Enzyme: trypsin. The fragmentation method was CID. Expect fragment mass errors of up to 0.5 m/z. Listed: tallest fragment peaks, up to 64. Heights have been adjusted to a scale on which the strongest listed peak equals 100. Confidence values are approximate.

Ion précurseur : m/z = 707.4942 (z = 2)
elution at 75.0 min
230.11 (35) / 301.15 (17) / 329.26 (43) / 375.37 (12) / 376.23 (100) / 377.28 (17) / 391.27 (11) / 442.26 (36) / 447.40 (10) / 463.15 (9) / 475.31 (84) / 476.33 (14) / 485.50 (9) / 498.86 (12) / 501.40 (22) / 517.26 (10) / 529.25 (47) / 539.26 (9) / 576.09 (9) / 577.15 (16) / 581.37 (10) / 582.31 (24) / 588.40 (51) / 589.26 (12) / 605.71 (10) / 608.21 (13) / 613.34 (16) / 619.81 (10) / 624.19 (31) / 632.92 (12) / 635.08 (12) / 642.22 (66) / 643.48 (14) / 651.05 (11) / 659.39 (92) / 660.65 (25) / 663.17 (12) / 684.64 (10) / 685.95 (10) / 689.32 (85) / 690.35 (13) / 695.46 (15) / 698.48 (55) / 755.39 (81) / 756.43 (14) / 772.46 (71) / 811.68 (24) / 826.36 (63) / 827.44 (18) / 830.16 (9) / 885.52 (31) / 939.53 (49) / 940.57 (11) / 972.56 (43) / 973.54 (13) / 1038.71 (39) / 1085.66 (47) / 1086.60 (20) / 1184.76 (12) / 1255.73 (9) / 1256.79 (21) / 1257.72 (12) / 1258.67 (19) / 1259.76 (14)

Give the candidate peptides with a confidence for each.
[TMT6plex]-VLSLLALVK[TMT6plex]
Reliability: confident, 99%

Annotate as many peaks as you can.
y1 = 376.23 | y2 = 475.31 | y3 = 588.40 | y4 = 659.39 | y5 = 772.46 | y6 = 885.52 | y7 = 972.56 | y8 = 1085.66 | b1 = 329.26 | b2 = 442.26 | b3 = 529.25 | b4 = 642.22 | b5 = 755.39 | b6 = 826.36 | b7 = 939.53 | b8 = 1038.71 | a1 = 301.15 | a3 = 501.40 | precursor-H2O 2+ = 698.48 | y1 M+1 = 377.28 | y2 M+1 = 476.33 | y3 M+1 = 589.26 | b5 M+1 = 756.43 | b6 M+1 = 827.44 | b7 M+1 = 940.57 | y7 M+1 = 973.54 | y8 M+1 = 1086.60

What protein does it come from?
Proteasome activator complex subunit 2 (PSME2, Q9UL46), residues 100 to 108.